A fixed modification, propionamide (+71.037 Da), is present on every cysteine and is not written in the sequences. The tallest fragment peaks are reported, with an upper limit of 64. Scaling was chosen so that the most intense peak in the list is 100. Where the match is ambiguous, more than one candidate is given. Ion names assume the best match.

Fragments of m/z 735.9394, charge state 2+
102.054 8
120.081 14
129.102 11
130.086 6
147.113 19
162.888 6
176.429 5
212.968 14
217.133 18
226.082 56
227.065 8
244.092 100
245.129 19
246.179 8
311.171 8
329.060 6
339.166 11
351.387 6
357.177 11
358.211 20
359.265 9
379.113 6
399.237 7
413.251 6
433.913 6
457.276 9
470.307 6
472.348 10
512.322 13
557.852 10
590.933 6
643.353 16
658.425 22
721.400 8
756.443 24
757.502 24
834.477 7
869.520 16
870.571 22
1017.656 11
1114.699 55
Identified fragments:
y1 +K 147.113
y2 +V 246.179
y3 +L 359.265
y4 +L 472.348
y5 +W 658.425
y6 +V 757.502
y7 +I 870.571
y8 +F 1017.656
y9 +P 1114.699
y9(2+) 557.852
b2 +EN 244.092
b3 +L 357.177
y1-H2O 129.102
y1-NH3 130.086
b2-H2O 226.082
b2-NH3 227.065
b3-H2O 339.166
a1 102.054
int(PF-CO) 217.133
int(PF) 245.129
int(LPF) 358.211
int(IVW) 399.237
int(WLL) 413.251
int(PFIV) 457.276
int(IVWL) 512.322
int(PFIVWL) 756.443
imm(F) 120.081
What it could be:
  ENLPFIVWLLVK (firm)
Formula: C74H115N15O16
Monoisotopic mass: 1469.8646 Da
Precursor mass error: -0.3 ppm
Matched intensity: 82%
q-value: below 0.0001
Protein match: Dolichol-phosphate mannosyltransferase subunit 1 (DPM1, Q1JQ93)
Location: 38-49
Precursor neutral mass: 1469.864 Da
Residues the ladder does not order: E1-N2

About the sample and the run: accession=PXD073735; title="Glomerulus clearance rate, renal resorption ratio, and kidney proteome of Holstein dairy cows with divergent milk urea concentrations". Sample from Bos taurus. Sample details: strain: German Holstein; material: kidney cortex and medulla; medium: total mixed ration, 15% crude protein. The protease used was trypsin. Instrument for these spectra: Q Exactive HF.